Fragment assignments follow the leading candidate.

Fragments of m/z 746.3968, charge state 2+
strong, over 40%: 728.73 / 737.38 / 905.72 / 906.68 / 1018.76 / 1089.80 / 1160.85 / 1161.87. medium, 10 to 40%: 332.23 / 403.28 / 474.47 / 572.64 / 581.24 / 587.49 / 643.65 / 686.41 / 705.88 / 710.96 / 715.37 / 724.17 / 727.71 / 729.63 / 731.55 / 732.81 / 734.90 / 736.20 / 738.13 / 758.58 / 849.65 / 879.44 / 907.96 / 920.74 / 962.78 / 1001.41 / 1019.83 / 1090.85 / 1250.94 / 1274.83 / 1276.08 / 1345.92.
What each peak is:
ion	m/z
y5	572.64
y6 +A	643.65
y7 +D	758.58
y8 +M[+15.9949]	905.72
y9 +I	1018.76
y10 +A	1089.80
y11 +A	1160.85
y11(2+)	581.24
b2 +LW[+31.9898]	332.23
b3 +A	403.28
b4 +A	474.47
b5 +I	587.49
b7 +M[+15.9949]D	849.65
b8 +A	920.74
b11 +QLL	1274.83
b12 +A	1345.92
precursor-H2O(2+)	737.38
y8 isotope	906.68
y9 isotope	1019.83
y10 isotope	1090.85
y11 isotope	1161.87
Candidate: LW[+31.9898]AAIM[+15.9949]DAQLLAK
Reliability: strong
Formula: C67H110N16O20S; Theoretical neutral mass: 1490.7803 Da; Cleavages seen: 9 of 12; Source protein: Bet v I/Major latex protein domain-containing protein (SELMODRAFT_164509, D8QP06); Taxon: Selaginella moellendorffii; Neutral mass: 1490.779 Da

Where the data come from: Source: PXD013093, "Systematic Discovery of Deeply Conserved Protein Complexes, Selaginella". organism=Selaginella moellendorffii. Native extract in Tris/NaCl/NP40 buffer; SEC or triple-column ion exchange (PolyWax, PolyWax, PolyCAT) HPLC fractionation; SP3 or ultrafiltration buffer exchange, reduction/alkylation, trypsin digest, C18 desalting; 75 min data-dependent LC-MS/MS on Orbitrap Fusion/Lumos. Conditions of this sample: run type: fraction series; material: green tissue; extract: native protein extract, size exclusion chromatography; fraction: SEC fraction 33. enzyme=trypsin. Source instrument: Orbitrap Fusion Lumos. Fragment tolerance: 0.5 m/z.